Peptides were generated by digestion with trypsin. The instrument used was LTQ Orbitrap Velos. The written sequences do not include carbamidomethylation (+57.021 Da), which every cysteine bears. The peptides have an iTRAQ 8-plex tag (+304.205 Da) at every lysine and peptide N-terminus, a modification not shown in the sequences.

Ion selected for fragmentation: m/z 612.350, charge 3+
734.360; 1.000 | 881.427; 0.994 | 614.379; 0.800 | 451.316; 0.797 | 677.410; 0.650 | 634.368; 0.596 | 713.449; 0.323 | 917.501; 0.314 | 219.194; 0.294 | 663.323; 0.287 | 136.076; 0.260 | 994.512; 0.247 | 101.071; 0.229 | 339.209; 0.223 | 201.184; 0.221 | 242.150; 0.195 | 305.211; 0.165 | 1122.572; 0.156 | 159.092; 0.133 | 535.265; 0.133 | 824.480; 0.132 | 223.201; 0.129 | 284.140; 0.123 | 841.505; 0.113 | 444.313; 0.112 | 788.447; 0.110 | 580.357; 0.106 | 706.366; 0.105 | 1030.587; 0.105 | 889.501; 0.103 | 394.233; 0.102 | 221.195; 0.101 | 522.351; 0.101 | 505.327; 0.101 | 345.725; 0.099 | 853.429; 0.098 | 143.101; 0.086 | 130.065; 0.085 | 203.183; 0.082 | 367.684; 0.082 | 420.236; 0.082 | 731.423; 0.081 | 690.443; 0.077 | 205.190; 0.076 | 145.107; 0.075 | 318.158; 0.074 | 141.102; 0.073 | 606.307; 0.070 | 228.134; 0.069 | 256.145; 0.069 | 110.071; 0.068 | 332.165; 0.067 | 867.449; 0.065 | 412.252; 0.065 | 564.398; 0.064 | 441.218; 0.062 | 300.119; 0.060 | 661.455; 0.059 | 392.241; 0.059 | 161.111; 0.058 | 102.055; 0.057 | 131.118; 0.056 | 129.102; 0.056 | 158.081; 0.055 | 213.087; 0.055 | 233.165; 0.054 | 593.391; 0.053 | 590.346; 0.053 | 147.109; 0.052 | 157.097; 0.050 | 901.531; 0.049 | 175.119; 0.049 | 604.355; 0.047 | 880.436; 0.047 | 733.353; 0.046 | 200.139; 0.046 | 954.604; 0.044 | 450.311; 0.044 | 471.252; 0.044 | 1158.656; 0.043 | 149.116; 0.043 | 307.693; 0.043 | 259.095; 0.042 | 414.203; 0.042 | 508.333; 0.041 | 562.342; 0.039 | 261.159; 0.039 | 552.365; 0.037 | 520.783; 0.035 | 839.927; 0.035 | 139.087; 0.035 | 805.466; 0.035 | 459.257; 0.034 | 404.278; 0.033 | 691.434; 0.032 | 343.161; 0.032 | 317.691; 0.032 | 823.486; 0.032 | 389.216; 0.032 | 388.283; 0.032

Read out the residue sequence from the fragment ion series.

The precursor has m/z 612.350 and charge 3+, which gives a neutral mass of 1834.028 Da.

For the y series, read from the C-terminus and start from water plus a proton (19.018):
y1 451.316: +432.298 = K(+304.21)
y2 614.379: +163.063 = Y
y3 713.449: +99.070 = V
y4 841.505: +128.056 = Q
The last y ion falls 993.53 short of MH+, which corresponds to a gap (residues unknown)

b ladder as read from the N-terminus, with a proton (1.007) as the base:
b1 420.236: +419.229 = D with the terminal +304.21
b2 535.265: +115.029 = D
b3 606.307: +71.042 = A
b4 663.323: +57.016 = G
b5 734.360: +71.037 = A
b6 881.427: +147.067 = F
b7 994.512: +113.085 = L/I
b8 1122.572: +128.060 = Q
How far from the last b ion to MH+ minus water? 694.45 = a gap (residues unknown)

Matched to DDAGAFLQVYK, 1834.009 Da calc. Telling L from I takes more than these masses.

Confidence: 0.90
Fragment ions:
y1: 451.316
y2: 614.379
y2^2+: 307.693
y3: 713.449
y4: 841.505
b1: 420.236
b2: 535.265
b3: 606.307
b4: 663.323
b5: 734.360
b6: 881.427
b7: 994.512
b8: 1122.572
y4-NH3: 824.480
a1: 392.241
a5: 706.366
a6: 853.429
internal QV-CO: 200.139
internal QV: 228.134
internal FL-CO: 233.165
internal LQ: 242.150
internal FL: 261.159
internal FLQ: 389.216
Imm-Q: 101.071
Imm-Y: 136.076
tag ion: 305.211